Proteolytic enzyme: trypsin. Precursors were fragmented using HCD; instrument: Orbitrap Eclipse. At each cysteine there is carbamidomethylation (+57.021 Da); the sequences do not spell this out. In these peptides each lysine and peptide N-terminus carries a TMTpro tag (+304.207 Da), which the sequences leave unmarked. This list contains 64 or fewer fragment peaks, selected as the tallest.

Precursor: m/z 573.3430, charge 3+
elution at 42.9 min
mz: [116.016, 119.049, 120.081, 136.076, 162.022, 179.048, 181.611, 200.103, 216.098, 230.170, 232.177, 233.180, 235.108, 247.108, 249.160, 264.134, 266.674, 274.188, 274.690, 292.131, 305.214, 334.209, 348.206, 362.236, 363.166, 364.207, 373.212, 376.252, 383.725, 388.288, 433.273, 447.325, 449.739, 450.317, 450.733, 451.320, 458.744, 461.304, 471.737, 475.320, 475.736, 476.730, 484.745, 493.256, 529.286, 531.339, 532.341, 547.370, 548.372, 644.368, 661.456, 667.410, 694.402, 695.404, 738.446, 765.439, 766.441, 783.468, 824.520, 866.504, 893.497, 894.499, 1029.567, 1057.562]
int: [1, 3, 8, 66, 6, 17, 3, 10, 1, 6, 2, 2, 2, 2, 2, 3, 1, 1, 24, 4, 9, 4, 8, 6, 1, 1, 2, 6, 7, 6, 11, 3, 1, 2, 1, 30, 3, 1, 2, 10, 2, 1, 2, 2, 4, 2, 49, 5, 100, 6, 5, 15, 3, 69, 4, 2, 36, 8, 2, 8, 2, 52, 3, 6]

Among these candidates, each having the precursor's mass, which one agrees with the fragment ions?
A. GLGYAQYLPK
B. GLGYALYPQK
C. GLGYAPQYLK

The answer is A, GLGYAQYLPK. b and y ions matched in the spectrum: 12 for A, 6 for B and 6 for C.

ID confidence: 99%
Peaks accounted for: 136.076 = imm(Y), 200.103 = internal AQ, 235.108 = internal YA, 264.134 = internal QY-28, 274.690 = y2(2+), 292.131 = internal QY, 305.214 = tag ion, 362.236 = b1, 363.166 = internal YAQ, 447.325 = a2, 451.320 = y1, 475.320 = b2, 532.341 = b3, 548.372 = y2, 661.456 = y3, 667.410 = a4, 695.404 = b4, 738.446 = a5, 766.441 = b5, 824.520 = y4, 866.504 = a6, 894.499 = b6, 1029.567 = a7, 1057.562 = b7